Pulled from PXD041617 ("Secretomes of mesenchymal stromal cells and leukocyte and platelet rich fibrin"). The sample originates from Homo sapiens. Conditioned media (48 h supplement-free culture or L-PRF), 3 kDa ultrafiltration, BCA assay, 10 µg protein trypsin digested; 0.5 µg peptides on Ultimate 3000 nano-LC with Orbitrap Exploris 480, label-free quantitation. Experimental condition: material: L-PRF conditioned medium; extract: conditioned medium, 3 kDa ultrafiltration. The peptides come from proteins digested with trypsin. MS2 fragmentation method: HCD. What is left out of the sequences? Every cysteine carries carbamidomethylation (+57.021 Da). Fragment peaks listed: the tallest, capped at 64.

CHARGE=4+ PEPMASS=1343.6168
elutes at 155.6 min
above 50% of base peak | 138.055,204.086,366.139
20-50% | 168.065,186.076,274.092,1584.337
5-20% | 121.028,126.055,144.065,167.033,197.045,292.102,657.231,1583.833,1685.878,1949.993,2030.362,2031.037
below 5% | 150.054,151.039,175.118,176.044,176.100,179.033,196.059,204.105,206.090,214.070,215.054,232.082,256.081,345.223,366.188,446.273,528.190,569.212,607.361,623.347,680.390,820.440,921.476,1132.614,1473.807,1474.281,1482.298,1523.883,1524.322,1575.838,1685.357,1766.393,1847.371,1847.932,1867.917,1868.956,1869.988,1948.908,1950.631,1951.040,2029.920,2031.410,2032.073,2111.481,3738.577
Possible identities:
1. LSLHRPALEDLLLGSEAN(HexNAc5Hex5NeuAc2)LTCTLTGLR	0.90
PTMs: an N-glycan of composition HexNAc5Hex5NeuAc2 on N18; Monoisotopic mass: 5370.4428 Da; Precursor mass error: -0.9 ppm; Backbone bonds with an ion: 8 of 26; Residues the ladder does not order: L1-R5, P6-D10, L12-L19, C21-L23, G25-L26
Ions assigned: 138.06: HexNAc fragment; 144.07: HexNAc fragment; 168.07: HexNAc-2H2O; 175.12: y_1; 186.08: HexNAc-H2O; 204.09: HexNAc; 274.09: NeuAc-H2O; 292.10: NeuAc; 345.22: y_3; 366.14: HexHexNAc; 446.27: y_4; 528.19: Hex2HexNAc; 607.36: b_5; 623.35: b_11²⁺; 657.23: HexHexNAcNeuAc; 820.44: y_7; 921.48: y_8; 1132.61: b_10; 1482.30: Y0²⁺; 1583.83: Y1²⁺; 1584.34: Y1²⁺ iso1; 1685.36: Y2²⁺; 1766.39: Y3²⁺